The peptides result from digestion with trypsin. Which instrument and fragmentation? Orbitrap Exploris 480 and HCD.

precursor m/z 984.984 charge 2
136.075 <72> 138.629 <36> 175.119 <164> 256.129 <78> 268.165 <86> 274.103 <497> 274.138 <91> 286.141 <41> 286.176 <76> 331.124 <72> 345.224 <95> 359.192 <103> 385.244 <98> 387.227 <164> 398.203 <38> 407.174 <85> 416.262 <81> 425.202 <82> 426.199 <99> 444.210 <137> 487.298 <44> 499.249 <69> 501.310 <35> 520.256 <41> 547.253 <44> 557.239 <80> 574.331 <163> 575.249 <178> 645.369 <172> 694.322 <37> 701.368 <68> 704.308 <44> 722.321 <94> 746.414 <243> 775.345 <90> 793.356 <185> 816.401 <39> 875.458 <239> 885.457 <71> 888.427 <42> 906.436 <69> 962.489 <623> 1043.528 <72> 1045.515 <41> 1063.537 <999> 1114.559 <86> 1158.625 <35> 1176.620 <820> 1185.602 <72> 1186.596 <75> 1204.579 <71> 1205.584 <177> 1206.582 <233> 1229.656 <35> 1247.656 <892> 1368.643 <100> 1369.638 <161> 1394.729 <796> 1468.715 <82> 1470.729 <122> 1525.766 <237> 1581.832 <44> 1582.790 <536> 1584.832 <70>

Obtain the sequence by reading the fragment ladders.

With a charge of 2+, the precursor at m/z 984.984 amounts to 1967.953 Da as a neutral molecule.

Here is the y series, read from the C-terminus and starting from water plus a proton (19.018):
y1 175.119: +156.101 = R
y3 345.224: +170.105 = a gap, perhaps A + V, or G + L/I
y4 416.262: +71.038 = A
y5 487.298: +71.036 = A
y6 574.331: +87.033 = S
y7 645.369: +71.038 = A
y8 746.414: +101.045 = T
y9 875.458: +129.044 = E
y10 962.489: +87.031 = S
y11 1063.537: +101.048 = T
y12 1176.620: +113.083 = L/I
y13 1247.656: +71.036 = A
y14 1394.729: +147.073 = F
y15 1525.766: +131.037 = M
y16 1582.790: +57.024 = G
Last y ion to MH+: 386.17 = unidentified residues

b ladder, starting at 1.007 for a proton, read from the N-terminus:
b? 274.103: +273.096 = a gap, perhaps S + W
b? 444.210: +170.107 = a gap, perhaps A + V, or G + L/I
b? 575.249: +131.039 = M
b? 722.321: +147.072 = F
b? 793.356: +71.035 = A
b? 906.436: +113.080 = L/I

Between the cleavages of b 274.103 and y 1582.790, by the precursor mass: 113.08 = L/I

That gives <273.096>LGMFALTSETASAA<170.105>R; these steps do not settle the rest. L = Leu or Ile.

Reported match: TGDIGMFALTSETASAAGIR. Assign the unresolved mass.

TGD weighs 273.096, for the gap of 273.096.
GI weighs 170.106, for the gap of 170.105.
Total: 1967.962 Da calculated, 1967.953 Da from the precursor.

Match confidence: 0.99
Identified fragments: y1 at 175.12 | y3 at 345.22 | y4 at 416.26 | y5 at 487.30 | y6 at 574.33 | y7 at 645.37 | y8 at 746.41 | y9 at 875.46 | y10 at 962.49 | y11 at 1063.54 | y12 at 1176.62 | y13 at 1247.66 | y14 at 1394.73 | y15 at 1525.77 | y16 at 1582.79 | b3 at 274.10 | b5 at 444.21 | b6 at 575.25 | b7 at 722.32 | b8 at 793.36 | b9 at 906.44 | y13-H2O at 1229.66 | b5-H2O at 426.20 | b6-H2O at 557.24 | b7-H2O at 704.31 | b8-H2O at 775.35 | b9-H2O at 888.43 | a6 at 547.25 | a7 at 694.32 | int. ALT-H2O at 268.17 | int. GDI at 286.14 | int. ALT at 286.18 | int. GMFA at 407.17